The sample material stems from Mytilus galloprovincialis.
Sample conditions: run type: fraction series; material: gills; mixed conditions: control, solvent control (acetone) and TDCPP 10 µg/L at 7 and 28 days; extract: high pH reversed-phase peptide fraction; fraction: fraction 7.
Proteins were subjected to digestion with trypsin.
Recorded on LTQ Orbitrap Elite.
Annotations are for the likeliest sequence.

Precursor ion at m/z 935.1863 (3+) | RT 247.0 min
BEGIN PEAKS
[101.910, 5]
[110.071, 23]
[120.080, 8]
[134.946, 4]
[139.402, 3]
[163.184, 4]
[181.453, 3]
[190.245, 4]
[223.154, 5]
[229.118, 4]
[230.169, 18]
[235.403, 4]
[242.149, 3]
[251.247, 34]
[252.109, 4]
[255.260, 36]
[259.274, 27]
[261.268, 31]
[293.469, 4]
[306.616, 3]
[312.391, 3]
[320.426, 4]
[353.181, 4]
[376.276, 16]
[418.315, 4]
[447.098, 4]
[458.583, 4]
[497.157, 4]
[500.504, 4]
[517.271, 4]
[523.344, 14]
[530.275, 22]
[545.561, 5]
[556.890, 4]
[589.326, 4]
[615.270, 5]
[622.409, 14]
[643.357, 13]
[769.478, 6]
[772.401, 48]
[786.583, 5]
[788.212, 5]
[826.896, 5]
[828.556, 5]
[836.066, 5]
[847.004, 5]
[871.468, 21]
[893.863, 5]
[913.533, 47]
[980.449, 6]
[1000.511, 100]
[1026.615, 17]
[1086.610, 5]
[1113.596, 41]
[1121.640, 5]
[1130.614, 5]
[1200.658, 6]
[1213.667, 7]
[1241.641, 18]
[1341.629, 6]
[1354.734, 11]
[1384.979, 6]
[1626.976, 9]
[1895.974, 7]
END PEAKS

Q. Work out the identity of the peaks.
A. 110.071 -> imm(H); 120.080 -> imm(F); 229.118 -> internal-DI; 230.169 -> intact tag; 242.149 -> internal-IQ; 252.109 -> internal-NH; 376.276 -> y1; 523.344 -> y2; 530.275 -> b3; 622.409 -> y3; 643.357 -> b4; 769.478 -> y4; 772.401 -> b5; 871.468 -> b6; 913.533 -> y6; 1000.511 -> b7; 1026.615 -> y7; 1113.596 -> b8; 1354.734 -> b10

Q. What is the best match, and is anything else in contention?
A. [TMT6plex]-GQDIEVEIQLTANHLGSFVFK[TMT6plex] (very strong, 99%)

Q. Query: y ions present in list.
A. y1, y2, y3, y4, y6 and y7.

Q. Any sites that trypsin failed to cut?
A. No missed cleavages.